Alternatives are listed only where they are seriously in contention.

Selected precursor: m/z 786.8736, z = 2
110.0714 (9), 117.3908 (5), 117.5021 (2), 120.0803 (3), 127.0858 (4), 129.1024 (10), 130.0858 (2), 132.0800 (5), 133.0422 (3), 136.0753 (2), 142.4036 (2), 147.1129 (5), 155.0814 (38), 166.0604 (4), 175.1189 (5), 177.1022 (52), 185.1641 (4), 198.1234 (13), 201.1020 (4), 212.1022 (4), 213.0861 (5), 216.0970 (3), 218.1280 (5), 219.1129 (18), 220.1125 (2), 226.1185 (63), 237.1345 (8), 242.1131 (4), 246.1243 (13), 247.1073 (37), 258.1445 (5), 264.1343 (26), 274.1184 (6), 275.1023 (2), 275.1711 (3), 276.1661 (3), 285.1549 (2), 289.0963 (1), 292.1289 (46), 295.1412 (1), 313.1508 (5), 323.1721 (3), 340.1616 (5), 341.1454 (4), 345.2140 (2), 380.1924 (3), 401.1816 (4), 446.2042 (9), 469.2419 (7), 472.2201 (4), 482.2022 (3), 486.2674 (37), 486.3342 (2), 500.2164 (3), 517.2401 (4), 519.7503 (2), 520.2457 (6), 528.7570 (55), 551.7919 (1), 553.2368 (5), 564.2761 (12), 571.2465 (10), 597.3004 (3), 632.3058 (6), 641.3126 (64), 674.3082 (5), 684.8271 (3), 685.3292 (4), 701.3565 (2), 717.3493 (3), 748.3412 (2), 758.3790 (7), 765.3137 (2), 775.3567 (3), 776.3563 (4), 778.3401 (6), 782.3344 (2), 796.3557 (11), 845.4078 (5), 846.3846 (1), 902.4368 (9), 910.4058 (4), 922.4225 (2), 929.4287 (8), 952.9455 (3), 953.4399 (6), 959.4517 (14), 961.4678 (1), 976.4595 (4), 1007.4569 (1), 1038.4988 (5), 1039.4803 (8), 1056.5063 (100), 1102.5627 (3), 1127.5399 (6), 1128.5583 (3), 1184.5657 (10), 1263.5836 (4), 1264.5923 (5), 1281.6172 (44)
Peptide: [+57.0215]-FSPGAPGGSGSQPNQK (fairly confident)
Formula: C66H101N21O24
Monoisotopic mass: 1571.7328 Da
Intensity explained: 74%
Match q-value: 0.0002
Protein: Zyxin (ZYX, Q15942)
Species: Homo sapiens
Neutral mass: 1571.733 Da
Peak annotations:
y1 147.1129
y2 275.1711
y4 486.2674
y6 701.3565
y7 758.3790
y8 845.4078
y9 902.4368
y10 959.4517
y11 1056.5063
y11++ 528.7570
y12 1127.5399
y12++ 564.2761
y13 1184.5657
y14 1281.6172
y14++ 641.3126
y15++ 684.8271
b2 292.1289
b4 446.2042
b5 517.2401
y1-H2O 129.1024
y1-NH3 130.0858
y2-NH3 258.1445
y4-NH3 469.2419
y5-NH3 597.3004
y11-H2O 1038.4988
y11-NH3 1039.4803
y11-H2O++ 519.7503
y11-NH3++ 520.2457
y14-NH3 1264.5923
y14-H2O++ 632.3058
b2-H2O 274.1184
a1 177.1022
a2 264.1343
internal PG-CO 127.0858
internal PG 155.0814
internal QP-CO 198.1234
internal PN 212.1022
internal SQ 216.0970
internal QP 226.1185
internal SPG 242.1131
internal SQP-H2O 295.1412
internal SQP 313.1508
internal PGAP 323.1721
internal QPN 340.1616
internal PGAPG 380.1924
F immonium 120.0803
y15++ 13C 685.3292

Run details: The sample was taken from Homo sapiens. The study asks which proteins glioblastoma cells secrete under hypoxia in a PERK-dependent way. Conditioned serum-free media from LN308 cells were collected after 72 h under hypoxia or normoxia, with or without the PERK inhibitor GSK2606414, and analysed by label-free shotgun proteomics. Sample details: strain: LN308 glioblastoma cell line; material: conditioned medium (secretome); medium: serum-free DMEM; extract: ethanol-precipitated proteins, tryptic digest. Proteolysis was carried out with trypsin. Run on Q Exactive, fragmented with HCD.